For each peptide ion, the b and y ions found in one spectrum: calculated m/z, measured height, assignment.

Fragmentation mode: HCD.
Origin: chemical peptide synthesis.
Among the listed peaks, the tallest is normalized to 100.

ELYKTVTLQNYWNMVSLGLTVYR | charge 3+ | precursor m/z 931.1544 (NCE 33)
175.119 14 y(1)
243.134 8 b(2)
338.182 8 y(2)
437.251 11 y(3)
534.292 4 b(4)
538.298 18 y(4)
635.340 9 b(5)
651.382 8 y(5)
677.356 10 b(11)^2
708.404 58 y(6)
734.408 10 b(6)
770.396 4 b(12)^2
821.488 23 y(7)
835.456 7 b(7)
908.520 100 y(8)
948.540 14 b(8)
1007.588 53 y(9)
1076.599 8 b(9)
1138.629 23 y(10)
1190.642 12 b(10)
1252.672 48 y(11)
1353.705 11 b(11)
1438.751 23 y(12)

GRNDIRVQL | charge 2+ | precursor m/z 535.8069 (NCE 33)
132.102 5 y(1)
214.130 9 b(2)
260.160 4 y(2)
278.646 1 b(5)^2
328.173 3 b(3)
356.696 19 b(6)^2
359.229 2 y(3)
372.224 1 y(6)^2
406.230 7 b(7)^2
443.200 100 b(4)
470.260 14 b(8)^2
507.296 3 y(8)^2
515.330 22 y(4)
556.284 9 b(5)
628.414 81 y(5)
712.385 1 b(6)
743.441 7 y(6)
811.453 1 b(7)
857.484 14 y(7)

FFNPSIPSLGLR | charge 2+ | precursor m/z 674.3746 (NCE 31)
175.119 4 y(1)
288.203 1 y(2)
295.144 37 b(2)
321.700 8 y(6)^2
345.224 3 y(3)
378.242 1 y(7)^2
409.187 17 b(3)
458.309 1 y(4)
470.285 16 y(9)^2
506.240 1 b(4)
527.306 3 y(10)^2
545.341 3 y(5)
593.272 1 b(5)
642.393 100 y(6)
706.356 1 b(6)
755.477 12 y(7)
842.509 13 y(8)
939.562 86 y(9)
1053.605 20 y(10)
1200.674 1 y(11)

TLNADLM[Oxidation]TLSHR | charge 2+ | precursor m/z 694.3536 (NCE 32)
175.119 100 y(1)
215.139 57 b(2)
329.182 23 b(3)
399.210 39 y(3)
400.219 12 b(4)
494.748 10 y(8)^2
512.294 13 y(4)
530.266 16 y(9)^2
587.288 51 y(10)^2
613.342 41 y(5)
643.830 11 y(11)^2
760.377 39 y(6)
873.461 34 y(7)
988.488 51 y(8)
989.497 27 b(9)
1059.525 34 y(9)
1173.568 54 y(10)

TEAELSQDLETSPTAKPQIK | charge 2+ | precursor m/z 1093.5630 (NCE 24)
431.177 13 b(4)
485.308 100 y(4)
544.261 11 b(5)
613.403 19 y(5)
759.352 12 b(7)
821.936 19 y(15)^2
874.379 17 b(8)
878.478 18 y(16)^2
882.541 48 y(8)
969.573 32 y(9)
978.518 35 y(18)^2
987.463 12 b(9)
1070.620 29 y(10)
1116.505 11 b(10)
1199.663 28 y(11)
1312.747 18 y(12)
1427.774 16 y(13)
1642.865 22 y(15)
1701.818 8 b(16)

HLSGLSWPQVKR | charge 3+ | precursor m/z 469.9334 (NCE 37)
175.119 37 y(1)
251.150 43 b(2)
303.214 6 y(2)
314.200 23 y(5)^2
338.182 5 b(3)
395.204 13 b(4)
402.282 18 y(3)
508.288 14 b(5)
530.341 30 y(4)
579.325 1 y(10)^2
595.320 19 b(6)
627.394 100 y(5)
781.399 3 b(7)
813.473 6 y(6)
900.505 6 y(7)
1070.611 1 y(9)

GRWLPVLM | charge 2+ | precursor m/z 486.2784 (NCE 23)
150.058 46 y(1)
214.130 1 b(2)
263.142 48 y(2)
305.677 9 b(5)^2
355.211 9 b(6)^2
362.211 8 y(3)
411.753 35 b(7)^2
459.264 11 y(4)
513.293 16 b(4)
709.414 100 b(6)
822.498 68 b(7)

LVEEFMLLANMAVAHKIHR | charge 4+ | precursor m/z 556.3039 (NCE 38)
175.119 53 y(1)
213.160 29 b(2)
312.178 27 y(2)
342.202 5 b(3)
345.712 18 y(5)^2
381.230 13 y(6)^2
425.262 40 y(3)
430.764 21 y(7)^2
466.283 32 y(8)^2
471.245 14 b(4)
531.803 26 y(9)^2
553.357 43 y(4)
588.825 33 y(10)^2
618.313 17 b(5)
624.343 69 y(11)^2
680.885 30 y(12)^2
690.416 58 y(5)
737.427 16 y(13)^2
749.354 17 b(6)
761.453 100 y(6)
860.521 52 y(7)
862.438 4 b(7)
931.558 56 y(8)
1062.599 12 y(9)
1176.642 5 y(10)

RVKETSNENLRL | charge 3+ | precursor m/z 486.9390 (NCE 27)
132.102 15 y(1)
256.177 10 b(2)
257.161 9 b(4)^2
288.203 23 y(2)
307.685 22 b(5)^2
351.201 17 b(6)^2
379.711 10 y(6)^2
384.272 14 b(3)
401.287 26 y(3)
408.222 12 b(7)^2
472.743 20 b(8)^2
513.314 16 b(4)
515.330 100 y(4)
529.765 9 b(9)^2
614.362 10 b(5)
644.373 100 y(5)
701.394 18 b(6)
758.416 68 y(6)
815.437 7 b(7)
845.448 37 y(7)

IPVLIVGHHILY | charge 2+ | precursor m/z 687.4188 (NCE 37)
182.081 100 y(1)
211.144 67 b(2)
295.165 20 y(2)
310.213 92 b(3)
415.268 31 b(8)^2
423.297 51 b(4)
483.798 16 b(9)^2
545.308 34 y(4)
739.389 20 y(6)
829.529 18 b(8)
838.457 11 y(7)
951.541 14 y(8)
966.588 21 b(9)
1064.625 23 y(9)
1163.693 10 y(10)